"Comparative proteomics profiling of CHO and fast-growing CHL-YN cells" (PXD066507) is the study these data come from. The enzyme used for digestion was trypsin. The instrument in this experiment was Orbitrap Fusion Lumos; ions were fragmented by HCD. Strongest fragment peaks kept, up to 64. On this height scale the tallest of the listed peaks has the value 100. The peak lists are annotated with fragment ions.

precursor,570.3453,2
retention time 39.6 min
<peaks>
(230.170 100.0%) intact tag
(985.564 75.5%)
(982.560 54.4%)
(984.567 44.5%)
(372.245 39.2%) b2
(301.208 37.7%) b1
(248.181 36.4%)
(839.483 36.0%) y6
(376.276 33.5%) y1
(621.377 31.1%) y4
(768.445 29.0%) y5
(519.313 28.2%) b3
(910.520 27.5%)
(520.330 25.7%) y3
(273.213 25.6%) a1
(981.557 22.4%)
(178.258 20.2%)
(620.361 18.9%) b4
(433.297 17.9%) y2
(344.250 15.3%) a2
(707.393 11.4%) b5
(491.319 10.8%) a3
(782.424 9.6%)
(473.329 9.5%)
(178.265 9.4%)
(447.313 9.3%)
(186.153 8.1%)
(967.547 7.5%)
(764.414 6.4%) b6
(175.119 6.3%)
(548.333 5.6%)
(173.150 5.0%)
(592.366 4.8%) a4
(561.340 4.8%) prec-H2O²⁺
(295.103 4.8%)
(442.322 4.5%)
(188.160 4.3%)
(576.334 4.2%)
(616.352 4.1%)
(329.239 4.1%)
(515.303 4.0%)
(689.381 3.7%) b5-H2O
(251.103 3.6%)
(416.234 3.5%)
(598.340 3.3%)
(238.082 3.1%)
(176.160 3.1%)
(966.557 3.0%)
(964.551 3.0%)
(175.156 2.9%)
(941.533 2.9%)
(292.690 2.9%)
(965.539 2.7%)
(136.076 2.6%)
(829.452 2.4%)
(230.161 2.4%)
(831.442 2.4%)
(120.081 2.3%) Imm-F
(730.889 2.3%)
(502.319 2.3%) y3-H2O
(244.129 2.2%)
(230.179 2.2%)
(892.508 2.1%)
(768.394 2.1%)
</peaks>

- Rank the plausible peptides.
  #1 (tmt)-AAFTSGK(tmt): 0.99

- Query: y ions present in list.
  y1, y2, y3, y4, y5 and y6.